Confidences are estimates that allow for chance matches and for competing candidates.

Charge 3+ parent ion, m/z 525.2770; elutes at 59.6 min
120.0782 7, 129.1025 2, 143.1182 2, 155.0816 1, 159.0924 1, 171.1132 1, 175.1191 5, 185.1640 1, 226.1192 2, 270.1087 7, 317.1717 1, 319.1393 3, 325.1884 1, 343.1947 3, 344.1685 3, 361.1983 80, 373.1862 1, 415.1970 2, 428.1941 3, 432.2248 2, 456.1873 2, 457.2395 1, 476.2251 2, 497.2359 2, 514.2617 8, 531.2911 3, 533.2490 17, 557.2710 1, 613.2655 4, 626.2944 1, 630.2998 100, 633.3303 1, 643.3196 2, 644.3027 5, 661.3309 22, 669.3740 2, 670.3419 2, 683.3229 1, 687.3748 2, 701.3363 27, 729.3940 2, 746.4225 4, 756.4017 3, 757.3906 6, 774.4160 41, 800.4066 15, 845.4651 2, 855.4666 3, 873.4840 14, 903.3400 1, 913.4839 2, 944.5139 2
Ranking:
1. DKVNGFLVAPGDWR (prob. 99%)
Modifications: none
Formula: C72H108N20O20
Monoisotopic mass: 1572.8049 Da
Backbone bonds with an ion: 11 of 13
Observed mass: 1572.809 Da
Residues whose order the peaks leave open: D1-V3
Peak labels: 630.2998 y5, 361.1983 y2, 774.4160 b7, 701.3363 y6, 661.3309 b6, 533.2490 y4, 800.4066 y7, 873.4840 b8, 514.2617 b5, 270.1087 internal-PGD, 757.3906 b7-NH3, 175.1191 y1, 644.3027 b6-NH3, 746.4225 a7, 319.1393 internal-NGF, 756.4017 b7-H2O, 344.1685 y2-NH3, 855.4666 b8-H2O, 343.1947 b3, 476.2251 y3, 432.2248 internal-NGFL, 643.3196 b6-H2O, 143.1182 internal-VA-CO, 497.2359 b5-NH3, 456.1873 internal-PGDW, 944.5139 b9, 226.1192 b2-H2O, 913.4839 y8, 325.1884 b3-H2O, 159.0924 imm(W), 171.1132 internal-VA, 457.2395 b4, 155.0816 internal-PG, 683.3229 y6-H2O

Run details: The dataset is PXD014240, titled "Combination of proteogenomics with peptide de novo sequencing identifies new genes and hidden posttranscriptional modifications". This one is from Sordaria macrospora. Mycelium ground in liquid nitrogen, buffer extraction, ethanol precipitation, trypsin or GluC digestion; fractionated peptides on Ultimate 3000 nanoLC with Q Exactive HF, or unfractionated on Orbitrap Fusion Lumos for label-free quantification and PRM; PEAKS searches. Experimental condition: strain: R19027 (wild type); genotype: wild type; genome: PRJNA391581; material: mycelium; time: 7 days; medium: BMM liquid medium; method: trypsin digestion, pH 8. For digestion, trypsin was used.